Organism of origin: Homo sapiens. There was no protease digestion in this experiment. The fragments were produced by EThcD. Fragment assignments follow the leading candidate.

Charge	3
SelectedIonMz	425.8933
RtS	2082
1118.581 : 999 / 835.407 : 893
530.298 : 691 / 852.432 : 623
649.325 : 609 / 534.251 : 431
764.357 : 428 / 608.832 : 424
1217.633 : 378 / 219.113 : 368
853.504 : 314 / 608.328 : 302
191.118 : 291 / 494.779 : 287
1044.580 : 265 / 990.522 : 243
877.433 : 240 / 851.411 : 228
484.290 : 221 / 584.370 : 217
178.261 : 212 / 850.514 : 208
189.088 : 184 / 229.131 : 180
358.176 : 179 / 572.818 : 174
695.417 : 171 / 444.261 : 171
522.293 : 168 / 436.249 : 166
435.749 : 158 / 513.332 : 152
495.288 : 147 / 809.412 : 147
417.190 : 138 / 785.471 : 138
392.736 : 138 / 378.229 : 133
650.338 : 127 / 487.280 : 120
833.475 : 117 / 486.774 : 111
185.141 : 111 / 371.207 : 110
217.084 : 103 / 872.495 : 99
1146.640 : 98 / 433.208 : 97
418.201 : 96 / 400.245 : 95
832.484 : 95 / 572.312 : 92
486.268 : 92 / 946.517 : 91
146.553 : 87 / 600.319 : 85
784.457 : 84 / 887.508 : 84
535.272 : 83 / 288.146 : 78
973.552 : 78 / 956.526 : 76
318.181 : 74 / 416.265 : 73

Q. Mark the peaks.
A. 416.27: y3, 887.51: y7, 444.26: y7^2, 494.78: y8^2, 530.30: y9^2, 400.25: z3, 513.33: z4, 784.46: z6, 392.74: z6^2, 436.25: z7^2, 486.77: z8^2, 522.29: z9^2, 572.82: z10^2, 217.08: b2, 649.33: c6, 764.36: c7, 877.43: c8, 990.52: c9, 1118.58: c10, 435.75: y7-NH3^2, 486.27: y8-NH3^2, 572.31: y10-NH3^2, 785.47: z6+H, 872.50: z7+H, 973.55: z8+H, 1044.58: z9+H, 189.09: a2, 487.28: z8^2 13C

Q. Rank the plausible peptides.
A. {"DTATSRDIIQR": "99%"}

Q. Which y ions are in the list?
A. y3, y7, y8 and y9.

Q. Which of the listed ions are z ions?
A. z3, z4, z6, z7, z8, z9 and z10.

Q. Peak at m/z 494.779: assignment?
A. The signal at m/z 494.779 corresponds to y8^2, namely the last 8 residues (TSRDIIQR), charge 2+.

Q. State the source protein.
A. Neuron navigator 3 (NAV3, Q8IVL0), residues 858 to 868.